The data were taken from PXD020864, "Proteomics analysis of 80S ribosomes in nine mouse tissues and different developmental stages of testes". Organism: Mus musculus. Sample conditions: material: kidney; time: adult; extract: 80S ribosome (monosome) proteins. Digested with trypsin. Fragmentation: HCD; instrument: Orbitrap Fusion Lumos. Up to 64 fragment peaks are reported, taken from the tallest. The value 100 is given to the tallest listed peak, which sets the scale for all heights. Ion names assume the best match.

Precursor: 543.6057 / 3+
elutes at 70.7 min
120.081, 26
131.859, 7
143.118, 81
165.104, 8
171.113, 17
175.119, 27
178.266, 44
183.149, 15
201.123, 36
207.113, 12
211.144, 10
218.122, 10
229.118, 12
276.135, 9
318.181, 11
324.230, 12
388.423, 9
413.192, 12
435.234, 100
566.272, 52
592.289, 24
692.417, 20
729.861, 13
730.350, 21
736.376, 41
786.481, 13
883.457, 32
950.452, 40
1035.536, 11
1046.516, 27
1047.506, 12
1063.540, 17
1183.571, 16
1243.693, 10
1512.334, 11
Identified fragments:
- y1 +R, 175.12
- y3 +PY, 435.23
- y3++, 218.12
- y4 +M, 566.27
- y6 +GI, 736.38
- y7 +F, 883.46
- y8 +Y, 1046.52
- y9 +H, 1183.57
- y9++, 592.29
- y11++ +FQ, 729.86
- b2 +GI, 171.11
- b3 +F, 318.18
- b8, 950.45
- b9 +I, 1063.54
- a2, 143.12
- a9, 1035.54
- internal FQ, 276.14
- internal FQH, 413.19
- imm F, 120.08
Best candidate: GIFQHYFGIMPYR
Match probability: 0.99
Lower-ranked matches: nothing close
Modifications: none | Chemical formula: C79H109N19O17S | Error: -1.0 ppm | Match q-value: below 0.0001 | Protein: 2-acylglycerol O-acyltransferase 1 (Mogat1, Q91ZV4) | Position in protein: 266-278 | Taxon: Mus musculus | Order not fixed by the main ion series: G1-I2, P11-Y12